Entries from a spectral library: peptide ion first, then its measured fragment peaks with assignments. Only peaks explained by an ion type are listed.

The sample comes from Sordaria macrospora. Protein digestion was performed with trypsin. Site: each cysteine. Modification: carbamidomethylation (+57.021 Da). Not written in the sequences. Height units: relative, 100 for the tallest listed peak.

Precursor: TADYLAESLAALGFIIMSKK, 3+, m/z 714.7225
ion at 147.113, 2.81 y1; ion at 157.134, 4.05 internal-LA-CO; ion at 173.092, 44.48 b2; ion at 173.128, 2.50 internal-SL-CO;
ion at 185.129, 3.71 internal-LA; ion at 201.086, 4.75 internal-AE; ion at 201.124, 2.72 internal-SL; ion at 216.135, 8.80 internal-SK;
ion at 249.159, 8.51 internal-YL-CO; ion at 251.103, 23.13 internal-DY-CO; ion at 270.108, 12.38 b3-H2O; ion at 272.161, 4.05 internal-SLA;
ion at 275.206, 3.49 y2; ion at 277.155, 8.04 internal-YL; ion at 279.098, 18.21 internal-DY; ion at 288.119, 69.24 b3;
ion at 318.180, 2.93 internal-LGF; ion at 350.134, 9.67 internal-ADY; ion at 362.238, 10.57 y3; ion at 392.181, 13.45 internal-DYL;
ion at 401.201, 9.73 internal-LAES; ion at 423.187, 10.42 a4; ion at 431.266, 5.23 internal-LGFI; ion at 451.183, 4.61 b4;
ion at 463.218, 3.03 internal-ADYL; ion at 493.282, 18.70 y4; ion at 564.265, 6.63 b5; ion at 606.364, 20.00 y5;
ion at 719.445, 10.71 y6; ion at 789.948, 5.12 y15^2; ion at 846.480, 2.96 y16^2; ion at 851.373, 2.94 b8;
ion at 866.507, 7.29 y7; ion at 923.535, 100.00 y8; ion at 1036.621, 42.33 y9; ion at 1107.652, 62.94 y10;
ion at 1178.690, 69.34 y11; ion at 1378.802, 23.34 y13
Reliability: secure